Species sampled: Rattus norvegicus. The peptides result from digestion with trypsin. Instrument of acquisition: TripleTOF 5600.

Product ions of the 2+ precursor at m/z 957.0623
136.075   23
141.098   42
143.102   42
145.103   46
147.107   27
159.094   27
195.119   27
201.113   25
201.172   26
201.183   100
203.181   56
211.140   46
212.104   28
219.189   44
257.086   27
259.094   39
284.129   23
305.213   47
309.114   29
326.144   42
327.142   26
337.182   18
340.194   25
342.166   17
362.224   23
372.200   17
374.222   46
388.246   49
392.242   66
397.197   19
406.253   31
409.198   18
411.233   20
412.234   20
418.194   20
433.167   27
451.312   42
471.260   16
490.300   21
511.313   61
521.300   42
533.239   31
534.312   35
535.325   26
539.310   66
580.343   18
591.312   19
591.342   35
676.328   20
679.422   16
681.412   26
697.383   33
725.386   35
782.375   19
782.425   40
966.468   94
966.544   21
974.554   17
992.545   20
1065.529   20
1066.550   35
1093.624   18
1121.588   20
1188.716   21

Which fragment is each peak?
451.312 = y1, 679.422 = y3, 1188.716 = y8, 392.242 = b1, 539.310 = b2, 725.386 = b3, 992.545 = b6, 1121.588 = b7, 521.300 = b2-H2O, 511.313 = a2, 697.383 = a3, 159.094 = imm(W), 305.213 = whole tag

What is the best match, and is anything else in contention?
1. [iTRAQ8plex]-SFWGPLELVEK[iTRAQ8plex]	99%

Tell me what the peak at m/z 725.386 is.
m/z 725.386 is due to b3, that is, the first 3 residues (SFW), charge 1+.

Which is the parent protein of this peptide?
Protein RUFY3 (Rufy3, Q5FVJ0), residues 128 to 138.

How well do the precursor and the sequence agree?
The computed m/z is 957.0533; the error is therefore +9.5 ppm.